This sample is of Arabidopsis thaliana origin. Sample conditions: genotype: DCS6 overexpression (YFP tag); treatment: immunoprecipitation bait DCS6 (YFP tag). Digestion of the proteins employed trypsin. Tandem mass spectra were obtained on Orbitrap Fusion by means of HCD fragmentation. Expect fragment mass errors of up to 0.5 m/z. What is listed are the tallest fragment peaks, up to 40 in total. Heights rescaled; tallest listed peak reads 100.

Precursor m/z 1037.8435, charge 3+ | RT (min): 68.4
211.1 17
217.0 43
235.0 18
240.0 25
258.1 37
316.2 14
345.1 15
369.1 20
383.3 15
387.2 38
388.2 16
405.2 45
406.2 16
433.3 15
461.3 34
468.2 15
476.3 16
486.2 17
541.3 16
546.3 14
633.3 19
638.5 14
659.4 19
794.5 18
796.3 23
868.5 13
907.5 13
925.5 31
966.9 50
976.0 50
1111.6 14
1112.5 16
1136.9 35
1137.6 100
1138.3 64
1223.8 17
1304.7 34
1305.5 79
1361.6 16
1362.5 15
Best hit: STSEVYGDPLIHPQPESYWGNVNPIGVR
Probability correct: 90%
Runners-up: nothing close
PTMs: none; Chemical formula: C140H207N37O44; Precursor error: -0.4 ppm; Matched intensity: 39%; Bond coverage: 9 of 27; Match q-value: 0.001; Precursor neutral mass: 3110.509 Da; Peptide ends: one end was not made by the enzyme
What each peak is: 541.3 is y5, 868.5 is y8 +NVN, 925.5 is y9 +G, 1111.6 is y10 +W, 1361.6 is y12 +SY, 794.5 is y14²⁺ +PE, 1137.6 is y20²⁺, 1304.7 is y23²⁺ +YGD, 405.2 is b4, 258.1 is b3-H2O, 387.2 is b4-H2O, 486.2 is b5-H2O, 476.3 is a5, 406.2 is b4 M+1, 1362.5 is y12 M+1